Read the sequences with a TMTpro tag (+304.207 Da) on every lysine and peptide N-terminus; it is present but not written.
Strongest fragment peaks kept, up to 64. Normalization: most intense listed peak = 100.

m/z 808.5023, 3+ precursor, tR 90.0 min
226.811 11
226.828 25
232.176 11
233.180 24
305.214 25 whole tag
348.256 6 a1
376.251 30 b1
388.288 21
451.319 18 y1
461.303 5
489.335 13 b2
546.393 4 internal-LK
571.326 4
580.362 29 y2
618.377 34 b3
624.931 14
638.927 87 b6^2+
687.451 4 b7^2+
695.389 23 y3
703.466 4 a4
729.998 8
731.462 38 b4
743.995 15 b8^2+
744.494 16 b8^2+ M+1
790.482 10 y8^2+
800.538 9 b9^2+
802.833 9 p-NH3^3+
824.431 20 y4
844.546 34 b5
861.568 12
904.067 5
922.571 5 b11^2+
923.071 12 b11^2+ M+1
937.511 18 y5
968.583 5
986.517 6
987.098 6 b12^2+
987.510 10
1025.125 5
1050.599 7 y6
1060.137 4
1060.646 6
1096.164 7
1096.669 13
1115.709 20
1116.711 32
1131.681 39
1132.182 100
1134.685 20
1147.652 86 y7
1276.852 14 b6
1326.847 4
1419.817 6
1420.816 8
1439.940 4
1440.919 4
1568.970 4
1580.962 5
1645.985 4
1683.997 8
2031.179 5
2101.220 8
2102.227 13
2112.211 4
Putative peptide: ALELLKPLLEDEK, near certain, 99%
Elemental formula: C93[13C]21H194N18[15N]6O31 | Monoisotopic mass: 2422.4868 Da | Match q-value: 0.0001

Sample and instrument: Digestion enzyme: trypsin. The spectra were recorded on Orbitrap Fusion Lumos.